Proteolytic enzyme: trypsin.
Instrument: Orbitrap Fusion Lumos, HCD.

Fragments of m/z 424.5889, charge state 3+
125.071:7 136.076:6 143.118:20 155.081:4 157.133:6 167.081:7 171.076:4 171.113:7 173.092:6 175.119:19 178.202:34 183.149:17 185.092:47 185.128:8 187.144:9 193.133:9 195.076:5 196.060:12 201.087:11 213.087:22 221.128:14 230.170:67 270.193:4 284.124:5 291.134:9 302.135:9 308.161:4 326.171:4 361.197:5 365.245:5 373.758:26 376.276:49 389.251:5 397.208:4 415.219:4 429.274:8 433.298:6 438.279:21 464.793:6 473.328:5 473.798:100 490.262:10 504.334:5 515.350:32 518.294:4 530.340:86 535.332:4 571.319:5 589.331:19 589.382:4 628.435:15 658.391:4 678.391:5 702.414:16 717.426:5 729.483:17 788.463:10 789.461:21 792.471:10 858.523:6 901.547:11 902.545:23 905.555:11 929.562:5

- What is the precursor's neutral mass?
  1270.745 Da; that is (m/z − 1.00728) times 3.

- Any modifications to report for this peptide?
  Yes. To report: a TMT 6/10/11-plex tag on K9.

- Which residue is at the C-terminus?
  That is lysine (K).

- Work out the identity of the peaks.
  376.276	y1 +K[+229.1629]
373.758	y4++ +TIR
438.279	y5++ +E
473.798	y6++ +A
530.340	y7++ +L
213.087	b2 +DP
326.171	b3 +L
397.208	b4 +A
515.350	y2-NH3
628.435	y3-NH3
729.483	y4-NH3
365.245	y4-NH3++
858.523	y5-NH3
429.274	y5-H2O++
929.562	y6-NH3
464.793	y6-H2O++
195.076	b2-H2O
308.161	b3-H2O
185.092	a2
157.133	internal LA-CO
173.092	internal AE-CO
185.128	internal LA
201.087	internal AE
270.193	internal IR
284.124	internal AET-H2O
302.135	internal AET
415.219	internal LAET
230.170	tag ion

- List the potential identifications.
  DPLAETIRK[+229.1629] (0.99)

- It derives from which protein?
  Murinoglobulin-2 (Mug2, P28666), residues 727 to 735.

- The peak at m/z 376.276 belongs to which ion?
  You are looking at y1 at m/z 376.276, which corresponds to the last residue (K), charge 1+.

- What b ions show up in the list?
  b2, b3 and b4.